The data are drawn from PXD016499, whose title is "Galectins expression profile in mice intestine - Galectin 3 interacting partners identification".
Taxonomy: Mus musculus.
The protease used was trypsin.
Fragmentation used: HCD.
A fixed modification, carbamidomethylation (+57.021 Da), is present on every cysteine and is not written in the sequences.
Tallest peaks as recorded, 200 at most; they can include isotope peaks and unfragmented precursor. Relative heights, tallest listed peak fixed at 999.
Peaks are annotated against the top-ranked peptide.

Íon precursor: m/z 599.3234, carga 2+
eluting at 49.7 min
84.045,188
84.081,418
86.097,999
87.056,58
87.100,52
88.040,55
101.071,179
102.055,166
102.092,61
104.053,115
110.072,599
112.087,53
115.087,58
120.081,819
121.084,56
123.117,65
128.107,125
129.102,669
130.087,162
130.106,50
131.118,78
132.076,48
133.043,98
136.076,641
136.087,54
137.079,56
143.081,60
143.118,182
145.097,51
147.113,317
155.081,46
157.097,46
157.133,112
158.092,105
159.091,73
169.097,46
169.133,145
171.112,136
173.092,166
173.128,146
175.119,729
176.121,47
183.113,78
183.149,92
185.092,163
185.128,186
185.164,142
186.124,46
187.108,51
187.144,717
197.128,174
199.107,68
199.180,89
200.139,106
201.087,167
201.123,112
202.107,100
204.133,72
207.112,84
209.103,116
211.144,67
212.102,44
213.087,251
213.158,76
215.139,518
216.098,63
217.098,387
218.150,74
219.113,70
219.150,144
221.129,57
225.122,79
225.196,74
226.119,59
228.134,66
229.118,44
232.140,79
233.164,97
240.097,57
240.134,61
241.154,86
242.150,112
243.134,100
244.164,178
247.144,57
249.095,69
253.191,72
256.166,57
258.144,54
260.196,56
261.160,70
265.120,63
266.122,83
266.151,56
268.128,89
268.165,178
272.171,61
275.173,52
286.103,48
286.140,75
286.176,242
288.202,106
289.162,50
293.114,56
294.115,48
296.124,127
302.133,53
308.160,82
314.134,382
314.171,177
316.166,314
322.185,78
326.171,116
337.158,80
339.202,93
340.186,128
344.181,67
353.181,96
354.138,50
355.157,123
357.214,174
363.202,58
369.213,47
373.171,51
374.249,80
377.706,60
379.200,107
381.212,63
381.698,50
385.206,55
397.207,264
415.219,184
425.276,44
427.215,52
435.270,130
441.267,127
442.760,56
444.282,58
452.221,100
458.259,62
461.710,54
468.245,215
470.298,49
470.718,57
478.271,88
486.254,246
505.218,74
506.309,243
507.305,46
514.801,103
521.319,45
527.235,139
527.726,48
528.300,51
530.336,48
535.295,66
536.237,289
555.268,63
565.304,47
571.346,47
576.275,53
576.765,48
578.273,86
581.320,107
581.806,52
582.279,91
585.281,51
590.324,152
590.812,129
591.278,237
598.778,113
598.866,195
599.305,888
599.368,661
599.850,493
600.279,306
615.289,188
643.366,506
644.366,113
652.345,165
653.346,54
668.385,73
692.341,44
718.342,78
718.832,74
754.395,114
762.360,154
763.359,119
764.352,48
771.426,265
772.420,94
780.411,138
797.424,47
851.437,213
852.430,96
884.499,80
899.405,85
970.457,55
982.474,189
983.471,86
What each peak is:
m/z 175.119: y1 +R
m/z 288.202: y2 +L
m/z 435.270: y3 +F
m/z 506.309: y4 +A
m/z 643.366: y5 +H
m/z 322.185: y5++
m/z 771.426: y6 +Q
m/z 884.499: y7 +L
m/z 442.760: y7++
m/z 213.087: b2 +[Delta:H(2)C(2)]-EG
m/z 314.134: b3 +T
m/z 427.215: b4 +L
m/z 692.341: b6 +QH
m/z 158.092: y1-NH3
m/z 754.395: y6-NH3
m/z 377.706: y6-NH3++
m/z 296.124: b3-H2O
m/z 185.092: a2
m/z 286.140: a3
m/z 590.812: precursor-NH3++
m/z 337.158: QHA internal
m/z 84.045: imm E-H2O
m/z 86.097: imm L/I
m/z 101.071: imm Q
m/z 102.055: imm E
m/z 110.072: imm H
m/z 112.087: imm R-NH3
m/z 120.081: imm F
m/z 87.100: imm L/I isotope
m/z 121.084: imm F isotope
m/z 176.121: y1 isotope
m/z 644.366: y5 isotope
Top hit: [Delta:H(2)C(2)]-EGTLQHAFLR (80%)
Precursor neutral mass: 1196.632 Da